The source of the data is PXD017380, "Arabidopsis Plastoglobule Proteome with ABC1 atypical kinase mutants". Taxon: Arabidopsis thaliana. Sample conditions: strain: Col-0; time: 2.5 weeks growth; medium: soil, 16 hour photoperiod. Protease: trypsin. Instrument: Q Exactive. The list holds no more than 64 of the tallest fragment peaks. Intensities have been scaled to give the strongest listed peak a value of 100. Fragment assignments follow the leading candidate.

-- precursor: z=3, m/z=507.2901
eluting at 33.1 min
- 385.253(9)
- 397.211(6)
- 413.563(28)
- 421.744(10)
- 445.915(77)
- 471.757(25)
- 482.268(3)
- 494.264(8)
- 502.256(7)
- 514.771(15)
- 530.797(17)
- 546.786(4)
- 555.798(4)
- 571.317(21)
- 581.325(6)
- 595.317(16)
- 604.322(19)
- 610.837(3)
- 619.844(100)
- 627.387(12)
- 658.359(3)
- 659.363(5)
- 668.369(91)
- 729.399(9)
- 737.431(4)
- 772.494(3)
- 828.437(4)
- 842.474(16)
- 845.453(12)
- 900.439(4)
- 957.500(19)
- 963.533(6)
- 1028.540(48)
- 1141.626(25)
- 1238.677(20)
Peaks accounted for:
ion	m/z
y4	502.256
y5	658.359
y6	729.399
y7	842.474
y7++	421.744
y8	957.500
y9	1028.540
y9++	514.771
y10	1141.626
y10++	571.317
y11	1238.677
y11++	619.844
y11+++	413.563
y12++	668.369
y12+++	445.915
y11-H2O++	610.837
y12-H2O++	659.363
int. PLAD	397.211
int. PPLAD	494.264
Interpretation: ALPPLADLARPEEK
How sure: high
Next best: none close
Modified residues: none; Molecular formula: C68H114N18O21; Theoretical neutral mass: 1518.8406 Da; Mass error: +5.2 ppm; Bond coverage: 9 of 13; Observed mass: 1518.848 Da